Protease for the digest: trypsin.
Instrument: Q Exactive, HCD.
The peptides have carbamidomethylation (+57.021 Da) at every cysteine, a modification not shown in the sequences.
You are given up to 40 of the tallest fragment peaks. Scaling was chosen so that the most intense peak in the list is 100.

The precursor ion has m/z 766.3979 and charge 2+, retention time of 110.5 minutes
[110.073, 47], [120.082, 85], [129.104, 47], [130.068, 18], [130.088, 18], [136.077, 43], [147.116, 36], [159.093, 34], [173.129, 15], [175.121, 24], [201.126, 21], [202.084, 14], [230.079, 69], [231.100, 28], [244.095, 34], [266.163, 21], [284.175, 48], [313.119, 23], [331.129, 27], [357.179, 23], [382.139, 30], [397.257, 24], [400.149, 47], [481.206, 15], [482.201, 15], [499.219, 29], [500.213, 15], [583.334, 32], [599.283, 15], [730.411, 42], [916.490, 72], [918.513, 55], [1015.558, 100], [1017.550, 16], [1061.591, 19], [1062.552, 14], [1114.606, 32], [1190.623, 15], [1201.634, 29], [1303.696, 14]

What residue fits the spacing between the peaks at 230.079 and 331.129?
The peaks are 101.050 apart, matching threonine (T) with residue mass 101.048.

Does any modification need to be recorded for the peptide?
No modification to report.

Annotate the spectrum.
y1 +K	147.116
y2 +H	284.175
y3 +L	397.257
y4 +W	583.334
y5 +F	730.411
y6 +W	916.490
y7 +V	1015.558
y8 +V	1114.606
y9 +S	1201.634
b2 +DN	230.079
b3 +T	331.129
y1-H2O	129.104
y1-NH3	130.088
y2-H2O	266.163
b3-H2O	313.119
b4-H2O	400.149
b5-H2O	499.219
a2	202.084
imm(H)	110.073
imm(F)	120.082
imm(W)	159.093

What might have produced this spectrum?
1. DNTSVVWFWLHK | 99%

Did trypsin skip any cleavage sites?
No missed cleavages.

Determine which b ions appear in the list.
b2 and b3.

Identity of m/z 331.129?
m/z 331.129 represents b3, namely the first 3 residues (DNT), charge 1+.